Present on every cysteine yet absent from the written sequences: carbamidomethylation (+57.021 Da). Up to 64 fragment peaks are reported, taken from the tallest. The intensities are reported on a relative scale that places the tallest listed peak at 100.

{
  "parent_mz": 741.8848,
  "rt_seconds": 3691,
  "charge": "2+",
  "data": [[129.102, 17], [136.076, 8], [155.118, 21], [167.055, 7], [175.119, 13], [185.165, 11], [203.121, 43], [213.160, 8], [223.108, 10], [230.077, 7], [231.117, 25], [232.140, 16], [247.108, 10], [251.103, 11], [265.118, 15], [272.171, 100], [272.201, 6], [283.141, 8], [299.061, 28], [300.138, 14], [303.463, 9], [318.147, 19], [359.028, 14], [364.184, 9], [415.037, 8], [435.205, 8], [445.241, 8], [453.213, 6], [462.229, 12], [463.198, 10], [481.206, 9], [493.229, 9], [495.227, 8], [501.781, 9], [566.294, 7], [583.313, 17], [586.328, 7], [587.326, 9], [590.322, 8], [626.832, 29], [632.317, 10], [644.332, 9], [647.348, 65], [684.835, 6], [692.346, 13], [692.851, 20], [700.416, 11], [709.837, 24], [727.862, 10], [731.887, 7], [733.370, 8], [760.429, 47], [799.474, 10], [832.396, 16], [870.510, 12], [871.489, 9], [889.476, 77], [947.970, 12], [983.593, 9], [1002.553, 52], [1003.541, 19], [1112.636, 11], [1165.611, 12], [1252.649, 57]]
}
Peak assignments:
136.076	Y immonium
175.119	y1
203.121	a2
223.108	int SY-CO
231.117	b2
232.140	y2
251.103	int SY
300.138	b3-H2O
318.147	b3
364.184	int SYI
445.241	y8²⁺
453.213	a4
462.229	y4
463.198	b4-H2O
481.206	b4
493.229	int SYIE
495.227	int MSYI
501.781	y9²⁺
583.313	y10²⁺
590.322	y5
626.832	y11²⁺
647.348	y6
692.346	y12²⁺
692.851	y12²⁺ isotope
733.370	parent-NH3²⁺
760.429	y7
889.476	y8
1002.553	y9
1003.541	b9-H2O
1165.611	y10
1252.649	y11
Candidates, best first:
1. VMSYIEIGKTEGR, 0.99
Modified residues: none
Molecular formula: C64H107N17O21S
Theoretical neutral mass: 1481.7548 Da
Error: +0.2 ppm
Share of listed intensity explained: 59%
Cleavages seen: 11 of 12
Protein match: 1-pyrroline-5-carboxylate dehydrogenase (rocA, A0ABM5LUC8)
Location: 371-383
Measured neutral mass: 1481.755 Da
Order taken from the database: T10-E11

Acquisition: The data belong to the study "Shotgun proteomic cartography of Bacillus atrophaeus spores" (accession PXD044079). Species: Bacillus atrophaeus ATCC 9372. Sample details: strain: ATCC 9372; material: spores; extract: SDS-PAGE single band, trypsin digest. Protein digestion was performed with trypsin. Mass spectrometer: Q Exactive HF.